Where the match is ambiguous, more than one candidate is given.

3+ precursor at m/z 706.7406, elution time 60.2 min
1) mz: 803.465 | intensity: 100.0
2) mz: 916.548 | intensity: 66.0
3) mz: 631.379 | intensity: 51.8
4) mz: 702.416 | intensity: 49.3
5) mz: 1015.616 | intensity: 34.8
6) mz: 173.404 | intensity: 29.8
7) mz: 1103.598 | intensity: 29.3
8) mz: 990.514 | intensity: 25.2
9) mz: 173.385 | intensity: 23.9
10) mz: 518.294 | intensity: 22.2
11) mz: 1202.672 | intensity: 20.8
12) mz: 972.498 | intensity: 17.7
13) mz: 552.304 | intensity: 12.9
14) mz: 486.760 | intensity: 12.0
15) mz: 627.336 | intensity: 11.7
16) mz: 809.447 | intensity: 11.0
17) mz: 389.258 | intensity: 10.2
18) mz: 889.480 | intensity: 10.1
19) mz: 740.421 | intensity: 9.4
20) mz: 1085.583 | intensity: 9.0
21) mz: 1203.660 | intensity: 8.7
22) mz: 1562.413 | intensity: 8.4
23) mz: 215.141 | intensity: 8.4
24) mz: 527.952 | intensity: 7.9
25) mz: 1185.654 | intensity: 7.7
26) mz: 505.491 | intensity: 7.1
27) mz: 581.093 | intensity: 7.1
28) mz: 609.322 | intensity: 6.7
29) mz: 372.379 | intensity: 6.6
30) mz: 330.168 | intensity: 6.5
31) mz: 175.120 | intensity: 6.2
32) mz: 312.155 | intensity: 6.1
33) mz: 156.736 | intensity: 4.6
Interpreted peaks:
* 803.465 = y7
* 916.548 = y8
* 631.379 = y5
* 702.416 = y6
* 1015.616 = y9
* 1103.598 = b10
* 990.514 = b9
* 518.294 = y4
* 1202.672 = b11
* 972.498 = b9-H2O
* 627.336 = b6
* 809.447 = b8-H2O
* 740.421 = b7
* 1085.583 = b10-H2O
* 215.141 = b2
* 609.322 = b6-H2O
* 330.168 = b3
* 175.120 = y1
* 312.155 = b3-H2O
Matches:
  LTDPTVISYLVITAIEITR - 0.99
Mods: none | Molecular formula: C97H164N22O30 | Calculated mass: 2117.1984 Da | Cleavages seen: 12 of 18 | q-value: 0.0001 | From protein: Amidohydrolase (FEAC_09210, A0A0D8FWB9) | Location: 214-232 | Organism: Ferrimicrobium acidiphilum | Stretches of unproven order: L1-T2, P4-V6, S8-Y9, E16-T18

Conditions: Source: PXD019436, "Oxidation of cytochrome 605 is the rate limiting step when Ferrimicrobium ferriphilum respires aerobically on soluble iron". Source organism: Ferrimicrobium acidiphilum DSM 19497. Sample conditions: run type: fraction series; strain: DSM 19497; material: cells; fraction: basic reverse phase fraction 09. Protein cleavage by trypsin. Fragmentation by HCD; spectra measured on Orbitrap Fusion.